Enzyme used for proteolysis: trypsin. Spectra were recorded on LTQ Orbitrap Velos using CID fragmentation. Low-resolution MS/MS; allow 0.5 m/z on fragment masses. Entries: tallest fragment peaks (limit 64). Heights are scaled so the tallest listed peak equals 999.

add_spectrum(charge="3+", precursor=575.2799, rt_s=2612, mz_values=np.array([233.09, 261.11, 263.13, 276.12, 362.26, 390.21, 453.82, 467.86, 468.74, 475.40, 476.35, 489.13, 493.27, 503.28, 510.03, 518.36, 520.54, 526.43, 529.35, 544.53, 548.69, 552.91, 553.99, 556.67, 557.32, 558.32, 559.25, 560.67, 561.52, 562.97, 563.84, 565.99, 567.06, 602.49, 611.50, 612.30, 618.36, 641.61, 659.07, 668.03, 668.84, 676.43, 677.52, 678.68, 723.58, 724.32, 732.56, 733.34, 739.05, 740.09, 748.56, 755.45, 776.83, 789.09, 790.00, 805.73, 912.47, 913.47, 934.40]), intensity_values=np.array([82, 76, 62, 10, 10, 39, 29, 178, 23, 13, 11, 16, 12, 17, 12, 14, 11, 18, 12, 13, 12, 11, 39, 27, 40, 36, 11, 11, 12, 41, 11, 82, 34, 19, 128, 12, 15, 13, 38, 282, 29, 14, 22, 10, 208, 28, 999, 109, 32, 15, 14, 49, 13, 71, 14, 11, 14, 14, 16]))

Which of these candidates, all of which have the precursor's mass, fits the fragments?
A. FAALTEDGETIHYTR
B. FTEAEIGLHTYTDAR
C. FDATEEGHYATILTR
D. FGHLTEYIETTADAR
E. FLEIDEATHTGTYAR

E = FLEIDEATHTGTYAR.

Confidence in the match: confident, 99%
What each peak is:
453.82 → y8++
553.99 → y10++ +EA
611.50 → y11++ +D
732.56 → y13++ +EI
789.09 → y14++ +L
261.11 → b2 +FL
390.21 → b3 +E
233.09 → a2
668.03 → y12++ or y6
723.58 → y13-H2O++ or y13-NH3++